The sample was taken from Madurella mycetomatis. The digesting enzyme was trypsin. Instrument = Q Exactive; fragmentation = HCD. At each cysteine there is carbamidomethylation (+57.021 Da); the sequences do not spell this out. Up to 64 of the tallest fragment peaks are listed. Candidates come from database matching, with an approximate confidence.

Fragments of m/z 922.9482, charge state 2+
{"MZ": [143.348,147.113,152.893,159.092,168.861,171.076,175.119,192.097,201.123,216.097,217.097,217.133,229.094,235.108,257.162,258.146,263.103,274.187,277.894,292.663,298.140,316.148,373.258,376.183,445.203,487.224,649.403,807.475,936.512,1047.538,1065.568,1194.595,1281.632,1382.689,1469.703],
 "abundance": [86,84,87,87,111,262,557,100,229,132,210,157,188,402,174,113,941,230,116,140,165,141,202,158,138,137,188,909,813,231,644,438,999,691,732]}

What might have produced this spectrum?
{"FDLSTSEEEGTYLVVR": 0.99}

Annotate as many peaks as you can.
175.119 -> y1 | 201.123 -> internal LS | 235.108 -> a2 | 257.162 -> y2-NH3 | 263.103 -> b2 | 274.187 -> y2 | 298.140 -> internal DLS-H2O | 316.148 -> internal DLS | 373.258 -> y3 | 376.183 -> b3 | 445.203 -> b4-H2O | 649.403 -> y5 | 807.475 -> y7 | 936.512 -> y8 | 1047.538 -> y9-H2O | 1065.568 -> y9 | 1194.595 -> y10 | 1281.632 -> y11 | 1382.689 -> y12 | 1469.703 -> y13

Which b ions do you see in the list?
b2 and b3.

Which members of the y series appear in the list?
y1, y2, y3, y5, y7, y8, y9, y10, y11, y12 and y13.